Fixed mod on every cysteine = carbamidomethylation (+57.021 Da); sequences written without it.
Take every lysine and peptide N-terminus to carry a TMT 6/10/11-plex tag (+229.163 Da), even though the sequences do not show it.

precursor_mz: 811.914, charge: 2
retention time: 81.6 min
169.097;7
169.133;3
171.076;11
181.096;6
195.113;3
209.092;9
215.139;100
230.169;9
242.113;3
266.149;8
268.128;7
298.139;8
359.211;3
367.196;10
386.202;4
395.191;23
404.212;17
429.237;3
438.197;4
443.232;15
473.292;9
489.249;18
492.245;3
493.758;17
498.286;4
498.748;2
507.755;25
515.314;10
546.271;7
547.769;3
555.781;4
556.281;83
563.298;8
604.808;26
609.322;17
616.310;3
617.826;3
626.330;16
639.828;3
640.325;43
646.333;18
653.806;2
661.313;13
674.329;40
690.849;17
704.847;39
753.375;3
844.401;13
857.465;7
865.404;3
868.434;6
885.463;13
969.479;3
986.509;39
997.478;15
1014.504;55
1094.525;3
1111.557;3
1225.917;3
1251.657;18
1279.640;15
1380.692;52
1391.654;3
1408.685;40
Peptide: ERPGSEEPPAEPV
Confidence in the match: 99%
Other possibilities: none close
Explained intensity: 72%; Bond coverage: 9 of 12; Protein: Aminopeptidase B (RNPEP, Q9H4A4); Location: 96-108; Taxon: Homo sapiens; Measured neutral mass: 1621.813 Da; Order not shown by the fragments: P3-E6
Fragment annotation: 215.14: y2 | 556.28: b8(2+) | 1014.50: b7 | 1380.69: a11 | 640.33: b10(2+) | 1408.69: b11 | 704.85: b11(2+) | 986.51: a7 | 604.81: b9(2+) | 507.76: b7(2+) | 395.19: int(EPPA) | 1251.66: a10 | 609.32: y6 | 1279.64: b10 | 997.48: b7-NH3 | 443.23: b6(2+) | 885.46: b6 | 515.31: b2 | 230.17: intact tag | 298.14: int(PAE) | 266.15: int(PPA) | 169.10: int(PA) | 857.47: a6 | 868.43: b6-NH3 | 498.29: b2-NH3 | 1391.65: b11-NH3 | 242.11: int(PGS) | 492.25: int(PPAEP) | 359.21: b1 | 547.77: b8-NH3(2+) | 1094.53: b8-NH3 | 753.38: b12(2+) | 1111.56: b8 | 195.11: int(PP) | 498.75: b7-H2O(2+)

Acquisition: Sample organism: Homo sapiens. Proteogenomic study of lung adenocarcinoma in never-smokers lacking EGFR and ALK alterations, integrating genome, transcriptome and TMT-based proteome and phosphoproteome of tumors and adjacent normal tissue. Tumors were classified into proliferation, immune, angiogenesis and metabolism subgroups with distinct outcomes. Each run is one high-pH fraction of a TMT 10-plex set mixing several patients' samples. Experimental condition: material: lung tissue; clinical group: never-smoker lung adenocarcinoma without EGFR or ALK alteration; extract: tryptic peptides, high-pH reversed-phase fraction, global proteome; fraction: 12. The digest was prepared with trypsin. Run on Q Exactive, fragmented with HCD.